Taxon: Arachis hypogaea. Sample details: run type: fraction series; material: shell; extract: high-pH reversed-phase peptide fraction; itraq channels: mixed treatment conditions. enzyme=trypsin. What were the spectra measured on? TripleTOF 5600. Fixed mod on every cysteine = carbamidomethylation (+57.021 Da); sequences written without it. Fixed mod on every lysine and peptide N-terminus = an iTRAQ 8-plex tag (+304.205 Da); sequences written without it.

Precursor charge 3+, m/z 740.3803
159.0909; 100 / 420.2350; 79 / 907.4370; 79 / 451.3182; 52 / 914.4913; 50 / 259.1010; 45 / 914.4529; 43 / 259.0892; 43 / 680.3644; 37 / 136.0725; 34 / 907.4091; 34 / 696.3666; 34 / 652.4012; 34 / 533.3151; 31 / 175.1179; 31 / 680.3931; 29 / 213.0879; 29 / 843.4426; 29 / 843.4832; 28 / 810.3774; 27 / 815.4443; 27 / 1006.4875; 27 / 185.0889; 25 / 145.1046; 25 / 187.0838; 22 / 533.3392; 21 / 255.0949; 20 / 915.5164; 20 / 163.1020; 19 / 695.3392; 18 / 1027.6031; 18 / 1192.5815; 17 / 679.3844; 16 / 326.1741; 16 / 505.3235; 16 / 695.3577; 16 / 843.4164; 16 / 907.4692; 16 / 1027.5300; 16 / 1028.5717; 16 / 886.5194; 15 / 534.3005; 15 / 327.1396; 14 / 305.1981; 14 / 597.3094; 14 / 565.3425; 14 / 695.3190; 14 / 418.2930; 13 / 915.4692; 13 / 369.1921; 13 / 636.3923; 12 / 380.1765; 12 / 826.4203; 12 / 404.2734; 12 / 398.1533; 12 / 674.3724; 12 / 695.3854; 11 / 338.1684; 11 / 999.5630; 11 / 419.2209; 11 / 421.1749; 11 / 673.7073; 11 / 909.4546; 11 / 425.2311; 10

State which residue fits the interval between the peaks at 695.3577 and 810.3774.
Measured gap 115.0197 versus residue mass 115.0269: a match to aspartate (D).

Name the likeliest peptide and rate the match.
DLFYALWVPDLFMER
Confidence: 0.99

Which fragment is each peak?
136.0725: imm Y, 159.0909: imm W, 175.1179: y1, 420.2350: b1, 505.3235: a2, 533.3151: b2, 652.4012: a3, 680.3931: b3, 695.3577: y5, 810.3774: y6, 843.4426: b4, 907.4370: y7, 914.4913: b5, 1006.4875: y8, 1192.5815: y9

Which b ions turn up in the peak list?
b1, b2, b3, b4 and b5.